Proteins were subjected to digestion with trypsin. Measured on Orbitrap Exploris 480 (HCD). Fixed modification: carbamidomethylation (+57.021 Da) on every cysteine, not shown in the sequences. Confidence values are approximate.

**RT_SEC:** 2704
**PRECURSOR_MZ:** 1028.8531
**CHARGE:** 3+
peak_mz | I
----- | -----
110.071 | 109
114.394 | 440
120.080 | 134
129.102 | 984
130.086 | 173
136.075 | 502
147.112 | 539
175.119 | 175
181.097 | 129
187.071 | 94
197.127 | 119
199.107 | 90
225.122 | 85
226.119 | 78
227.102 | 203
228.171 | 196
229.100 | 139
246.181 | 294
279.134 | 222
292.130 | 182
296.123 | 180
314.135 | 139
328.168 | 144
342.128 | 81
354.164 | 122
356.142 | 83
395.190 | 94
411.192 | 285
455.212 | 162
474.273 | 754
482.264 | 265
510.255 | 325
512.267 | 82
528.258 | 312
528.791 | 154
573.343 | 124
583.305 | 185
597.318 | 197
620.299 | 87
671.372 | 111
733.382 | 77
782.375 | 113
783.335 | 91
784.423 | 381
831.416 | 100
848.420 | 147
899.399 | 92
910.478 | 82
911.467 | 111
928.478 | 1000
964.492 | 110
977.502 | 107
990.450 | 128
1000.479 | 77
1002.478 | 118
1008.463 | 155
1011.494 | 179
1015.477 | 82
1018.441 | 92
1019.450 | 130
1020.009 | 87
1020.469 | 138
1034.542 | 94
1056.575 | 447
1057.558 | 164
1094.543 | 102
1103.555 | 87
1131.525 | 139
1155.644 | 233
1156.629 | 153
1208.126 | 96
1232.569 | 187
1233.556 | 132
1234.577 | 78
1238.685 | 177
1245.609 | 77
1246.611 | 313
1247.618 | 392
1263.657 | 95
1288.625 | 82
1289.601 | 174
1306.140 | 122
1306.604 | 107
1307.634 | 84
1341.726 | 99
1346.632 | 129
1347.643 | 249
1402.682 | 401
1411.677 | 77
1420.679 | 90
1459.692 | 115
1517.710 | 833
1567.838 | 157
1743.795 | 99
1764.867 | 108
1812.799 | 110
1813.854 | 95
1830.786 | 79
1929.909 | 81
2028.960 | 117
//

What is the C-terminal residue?
K, lysine.

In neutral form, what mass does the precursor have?
By the relation M = (m/z − 1.00728) × 3, M is 3083.537 Da.

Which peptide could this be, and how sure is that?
{"(-17.03)-QLEGVCPNHLTGIDPESVVKPEEVPMVK": 0.99}

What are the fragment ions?
110.071 (immonium H), 129.102 (y1-H2O), 130.086 (y1-NH3), 147.112 (y1), 187.071 (int. EG), 197.127 (a2), 199.107 (int. PE-CO), 225.122 (b2), 227.102 (int. PE), 228.171 (y2-H2O), 229.100 (int. PM), 246.181 (y2), 296.123 (int. PES-H2O), 314.135 (int. PES), 328.168 (int. VPM), 342.128 (int. DPE), 354.164 (b3), 356.142 (int. PEE), 411.192 (b4), 455.212 (int. IDPE), 474.273 (y4), 482.264 (a5), 510.255 (b5), 512.267 (int. PESVV), 528.791 (y9++), 573.343 (y5), 671.372 (y12++), 784.423 (y14++), 831.416 (y7), 910.478 (y8-H2O), 911.467 (y8-NH3), 928.478 (y8), 977.502 (y18++), 990.450 (a9), 1018.441 (b9), 1056.575 (y9), 1131.525 (b10), 1155.644 (y10), 1208.126 (y22++), 1232.569 (b11), 1289.601 (b12), 1306.140 (b24++), 1341.726 (y12), 1402.682 (b13), 1411.677 (b26-NH3++), 1517.710 (b14), 1567.838 (y14), 1743.795 (b16), 1812.799 (b17-H2O), 1929.909 (b18), 2028.960 (b19)

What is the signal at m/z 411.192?
You are looking at b4 at m/z 411.192, which corresponds to the first 4 residues (QLEG), charge 1+.

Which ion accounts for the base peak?
The identity of the m/z 928.478 peak is y8: the last 8 residues (PEEVPMVK), charge 1+.

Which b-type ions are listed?
b2, b3, b4, b5, b9, b10, b11, b12, b13, b14, b16, b18, b19 and b24.

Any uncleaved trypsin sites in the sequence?
No missed sites.